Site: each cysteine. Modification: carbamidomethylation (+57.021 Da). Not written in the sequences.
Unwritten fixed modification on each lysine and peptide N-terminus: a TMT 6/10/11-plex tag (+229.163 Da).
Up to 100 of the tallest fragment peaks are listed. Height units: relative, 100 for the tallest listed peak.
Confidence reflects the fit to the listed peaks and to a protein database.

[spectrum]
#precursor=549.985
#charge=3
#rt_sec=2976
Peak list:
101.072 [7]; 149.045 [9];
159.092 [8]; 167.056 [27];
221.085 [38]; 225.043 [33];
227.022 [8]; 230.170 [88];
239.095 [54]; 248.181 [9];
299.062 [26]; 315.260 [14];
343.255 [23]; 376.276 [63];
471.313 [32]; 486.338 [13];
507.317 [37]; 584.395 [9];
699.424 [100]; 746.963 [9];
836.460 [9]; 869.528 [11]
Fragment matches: 376.276 y1, 507.317 y2, 343.255 b1, 471.313 b2, 584.395 b3, 699.424 b4, 869.528 b6, 315.260 a1, 101.072 immonium Q, 230.170 tag ion
ID: IQLDIGSGQMK
Probability: 99%
Elemental formula: C66[13C]8H128N16[15N]2O21S | Calculated monoisotopic mass: 1646.9431 Da | Cleavages seen: 7 of 10 | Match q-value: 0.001 | Protein match: Endoplasmic reticulum chaperone BIP (hspa5, Q7SZD3) | Species: Danio rerio | Specificity: one end was not made by the enzyme

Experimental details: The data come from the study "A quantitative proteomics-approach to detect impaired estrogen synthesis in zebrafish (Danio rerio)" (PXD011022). Taxonomy: Danio rerio. Experimental condition: material: liver; time: 21 days exposure. The proteins underwent trypsin digestion. The instrument in this experiment was Q Exactive.